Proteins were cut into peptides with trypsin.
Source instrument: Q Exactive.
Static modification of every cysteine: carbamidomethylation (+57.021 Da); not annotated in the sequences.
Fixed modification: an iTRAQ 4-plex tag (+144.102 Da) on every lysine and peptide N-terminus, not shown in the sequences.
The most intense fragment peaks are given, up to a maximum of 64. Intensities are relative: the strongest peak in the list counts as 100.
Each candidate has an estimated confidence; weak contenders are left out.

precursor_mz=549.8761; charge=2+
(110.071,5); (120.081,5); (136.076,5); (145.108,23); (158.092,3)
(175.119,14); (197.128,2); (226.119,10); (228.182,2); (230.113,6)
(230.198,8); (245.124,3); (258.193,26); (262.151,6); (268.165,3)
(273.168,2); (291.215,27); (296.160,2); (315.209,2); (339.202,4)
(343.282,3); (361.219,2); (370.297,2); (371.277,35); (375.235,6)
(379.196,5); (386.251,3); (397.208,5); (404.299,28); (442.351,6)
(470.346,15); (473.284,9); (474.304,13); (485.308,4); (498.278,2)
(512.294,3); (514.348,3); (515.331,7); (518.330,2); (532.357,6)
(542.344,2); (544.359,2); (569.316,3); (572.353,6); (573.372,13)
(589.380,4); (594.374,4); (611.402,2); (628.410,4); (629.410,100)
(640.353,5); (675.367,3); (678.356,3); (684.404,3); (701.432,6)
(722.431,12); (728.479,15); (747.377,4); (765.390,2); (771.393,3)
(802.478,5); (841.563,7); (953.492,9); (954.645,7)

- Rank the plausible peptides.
  IIVPQLK
Estimated confidence: 99%
Alternatives: none found

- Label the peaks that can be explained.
  629.41  y4+
371.28  b2+
404.30  y2+
291.22  y1+
258.19  b1+
145.11  intact tag
470.35  b3+
728.48  y5+
226.12  int(PQ)
230.20  a1+
841.56  y6+
515.33  y3-NH3+
532.36  y3+
442.35  a3+
339.20  int(PQL)
514.35  y3-H2O+
343.28  a2+
197.13  int(VP)
315.21  y4++
611.40  y4-H2O+

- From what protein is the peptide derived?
  Aminomethyltransferase, mitochondrial (Amt, Q8CFA2), residues 307 to 313.

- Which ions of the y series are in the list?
  y1, y2, y3, y4, y5 and y6.

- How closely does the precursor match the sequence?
  -3.6 ppm, based on a calculated m/z of 549.8781.

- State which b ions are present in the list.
  b1, b2 and b3.